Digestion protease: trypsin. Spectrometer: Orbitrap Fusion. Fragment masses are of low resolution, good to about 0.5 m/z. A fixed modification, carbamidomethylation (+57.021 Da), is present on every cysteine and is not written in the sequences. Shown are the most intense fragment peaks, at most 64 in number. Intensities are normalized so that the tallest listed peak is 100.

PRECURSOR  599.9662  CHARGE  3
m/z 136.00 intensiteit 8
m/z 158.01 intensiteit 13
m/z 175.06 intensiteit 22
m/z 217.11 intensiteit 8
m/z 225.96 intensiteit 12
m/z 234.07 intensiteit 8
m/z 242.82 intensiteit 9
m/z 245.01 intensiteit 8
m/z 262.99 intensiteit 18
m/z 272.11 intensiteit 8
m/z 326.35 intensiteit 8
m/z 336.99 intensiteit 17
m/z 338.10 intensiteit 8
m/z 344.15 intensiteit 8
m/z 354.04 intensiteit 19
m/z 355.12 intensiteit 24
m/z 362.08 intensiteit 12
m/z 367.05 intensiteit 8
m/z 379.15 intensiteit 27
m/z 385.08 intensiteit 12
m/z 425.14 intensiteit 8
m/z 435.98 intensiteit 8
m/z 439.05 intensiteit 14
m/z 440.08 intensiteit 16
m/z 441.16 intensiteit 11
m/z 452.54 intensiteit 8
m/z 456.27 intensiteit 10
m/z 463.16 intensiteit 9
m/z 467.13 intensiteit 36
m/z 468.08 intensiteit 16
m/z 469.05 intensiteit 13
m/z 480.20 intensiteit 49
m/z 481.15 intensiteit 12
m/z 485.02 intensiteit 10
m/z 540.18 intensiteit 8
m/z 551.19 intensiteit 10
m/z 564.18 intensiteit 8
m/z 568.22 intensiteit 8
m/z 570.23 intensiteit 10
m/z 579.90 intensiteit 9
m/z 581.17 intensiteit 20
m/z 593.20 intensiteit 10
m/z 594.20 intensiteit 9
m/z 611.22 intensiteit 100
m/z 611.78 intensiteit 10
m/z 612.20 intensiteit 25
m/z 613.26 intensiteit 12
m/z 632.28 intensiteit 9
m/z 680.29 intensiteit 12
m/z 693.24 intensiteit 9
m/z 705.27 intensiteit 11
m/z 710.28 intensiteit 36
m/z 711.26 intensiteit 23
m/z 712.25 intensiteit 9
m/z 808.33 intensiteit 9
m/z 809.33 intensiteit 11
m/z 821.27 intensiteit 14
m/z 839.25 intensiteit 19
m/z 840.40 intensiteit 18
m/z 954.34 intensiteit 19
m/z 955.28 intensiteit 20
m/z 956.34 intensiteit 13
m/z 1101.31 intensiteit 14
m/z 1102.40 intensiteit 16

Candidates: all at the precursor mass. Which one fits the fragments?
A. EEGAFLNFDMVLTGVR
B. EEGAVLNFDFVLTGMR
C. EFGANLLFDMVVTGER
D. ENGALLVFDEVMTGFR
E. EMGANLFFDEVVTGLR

Which one? D, ENGALLVFDEVMTGFR. Matching the b and y ions to the spectrum gives 2 for A, 1 for B, 2 for C, 10 for D and 2 for E.

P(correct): 99%
What each peak is: y1-NH3 (158.01); y1 (175.06); b2-H2O (225.96); a4 (344.15); b4-H2O (354.04); y3-NH3 (362.08); y3 (379.15); y4-NH3 (463.16); b5-H2O (467.13); b5-H2O isotope (468.08); y4 (480.20); y4 isotope (481.15); y9 2+ (551.19); a6 (570.23); b6-NH3 (581.17); y5-H2O (593.20); y5 (611.22); b7-NH3 (680.29); y6-NH3 (693.24); y6 (710.28); y7 (839.25); y8 (954.34)